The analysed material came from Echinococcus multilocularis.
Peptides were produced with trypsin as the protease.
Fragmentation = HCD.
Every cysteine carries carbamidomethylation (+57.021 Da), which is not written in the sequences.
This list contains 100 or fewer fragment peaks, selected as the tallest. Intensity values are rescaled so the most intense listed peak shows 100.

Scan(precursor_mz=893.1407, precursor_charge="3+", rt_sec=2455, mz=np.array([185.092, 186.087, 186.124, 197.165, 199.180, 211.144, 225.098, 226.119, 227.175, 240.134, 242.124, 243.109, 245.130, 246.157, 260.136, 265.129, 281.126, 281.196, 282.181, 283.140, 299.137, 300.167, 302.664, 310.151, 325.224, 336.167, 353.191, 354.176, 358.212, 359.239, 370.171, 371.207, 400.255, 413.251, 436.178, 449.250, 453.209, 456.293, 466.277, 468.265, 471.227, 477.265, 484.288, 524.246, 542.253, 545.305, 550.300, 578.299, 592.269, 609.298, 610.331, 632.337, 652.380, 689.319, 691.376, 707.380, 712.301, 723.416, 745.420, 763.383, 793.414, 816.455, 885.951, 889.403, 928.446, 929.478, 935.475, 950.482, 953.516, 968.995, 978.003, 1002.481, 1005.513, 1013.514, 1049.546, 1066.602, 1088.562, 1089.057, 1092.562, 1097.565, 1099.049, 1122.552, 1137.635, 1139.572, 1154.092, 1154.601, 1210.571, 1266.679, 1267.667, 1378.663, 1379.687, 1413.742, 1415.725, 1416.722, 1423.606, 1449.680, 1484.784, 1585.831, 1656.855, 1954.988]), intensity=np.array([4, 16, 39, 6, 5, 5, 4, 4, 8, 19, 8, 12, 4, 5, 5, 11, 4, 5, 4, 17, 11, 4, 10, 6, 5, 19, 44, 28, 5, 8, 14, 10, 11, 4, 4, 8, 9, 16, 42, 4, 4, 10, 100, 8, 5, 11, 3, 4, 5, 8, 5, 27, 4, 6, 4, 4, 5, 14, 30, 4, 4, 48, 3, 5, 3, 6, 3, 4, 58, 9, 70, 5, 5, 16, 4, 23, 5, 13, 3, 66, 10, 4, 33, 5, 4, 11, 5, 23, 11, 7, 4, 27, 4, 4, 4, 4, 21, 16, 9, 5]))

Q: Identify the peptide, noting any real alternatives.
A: ANGKLPAAPSNATAFEALHALSGELAR (very high, 99%)

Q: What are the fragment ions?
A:
484.288 b5
978.003 y19^2+
1097.565 y22^2+
953.516 y9
816.455 y8
353.191 b4-18
466.277 b5-18
186.124 int(GK)
1137.635 y11
745.420 y7
354.176 b4-17
632.337 y6
1413.742 y13
1066.602 y10
1266.679 y12
1484.784 y14
240.134 int(PAA)
1585.831 y15
456.293 a5
1013.514 y20^2+
186.087 b2
370.171 int(APSN)
723.416 b8
1089.057 y22-17^2+
243.109 b3
299.137 int(PSN)
545.305 y5
477.265 y9^2+
371.207 b4
968.995 y19-18^2+
1656.855 y16
359.239 y3
929.478 y18^2+
542.253 int(PSNATA)
246.157 y2
1954.988 y19
1088.562 y22-18^2+
211.144 int(LP)
185.092 int(PS)
282.181 int(LPA)
652.380 b7
793.414 y15^2+
281.126 int(PSN-18)
1154.092 y23^2+
225.098 b3-18
707.380 y13^2+
413.251 int(NGKL)
300.167 int(NGK)
1092.562 b12
885.951 y17^2+